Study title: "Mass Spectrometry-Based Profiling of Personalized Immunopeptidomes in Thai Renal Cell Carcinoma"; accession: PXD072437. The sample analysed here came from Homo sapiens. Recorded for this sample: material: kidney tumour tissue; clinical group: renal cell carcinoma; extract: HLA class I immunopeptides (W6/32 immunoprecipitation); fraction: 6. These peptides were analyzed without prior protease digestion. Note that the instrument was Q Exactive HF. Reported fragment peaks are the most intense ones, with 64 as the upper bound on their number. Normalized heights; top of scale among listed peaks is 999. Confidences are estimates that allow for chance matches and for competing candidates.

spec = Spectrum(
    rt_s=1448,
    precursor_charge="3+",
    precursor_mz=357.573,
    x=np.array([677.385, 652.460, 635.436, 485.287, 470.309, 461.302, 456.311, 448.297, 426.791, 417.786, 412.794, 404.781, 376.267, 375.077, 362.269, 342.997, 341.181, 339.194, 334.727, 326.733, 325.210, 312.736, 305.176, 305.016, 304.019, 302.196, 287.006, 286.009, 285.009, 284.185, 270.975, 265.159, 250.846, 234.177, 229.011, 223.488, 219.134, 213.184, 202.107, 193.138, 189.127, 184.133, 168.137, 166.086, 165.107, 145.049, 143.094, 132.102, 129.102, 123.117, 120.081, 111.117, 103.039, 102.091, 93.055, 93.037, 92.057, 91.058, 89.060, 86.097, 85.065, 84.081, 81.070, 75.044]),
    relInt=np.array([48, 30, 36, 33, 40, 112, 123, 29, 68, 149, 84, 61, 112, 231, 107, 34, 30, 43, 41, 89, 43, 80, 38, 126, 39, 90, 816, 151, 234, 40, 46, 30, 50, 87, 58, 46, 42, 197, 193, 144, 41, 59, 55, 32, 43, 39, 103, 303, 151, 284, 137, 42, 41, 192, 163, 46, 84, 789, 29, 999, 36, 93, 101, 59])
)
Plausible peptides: {"RRLLLVTSL": 0.95}
PTMs: none
Bonds covered: 4 of 8
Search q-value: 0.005
From protein: Proline-rich acidic protein 1 (PRAP1, Q96NZ9)
Taxon: Homo sapiens
Precursor neutral mass: 1069.697 Da
Ions assigned: 86.10 is imm. L/I; 132.10 is y1; 219.13 is y2; 326.73 is b5^2+; 376.27 is b6^2+; 417.79 is b7-H2O^2+; 426.79 is b7^2+; 461.30 is b8-H2O^2+; 470.31 is b8^2+; 635.44 is b5-NH3; 652.46 is b5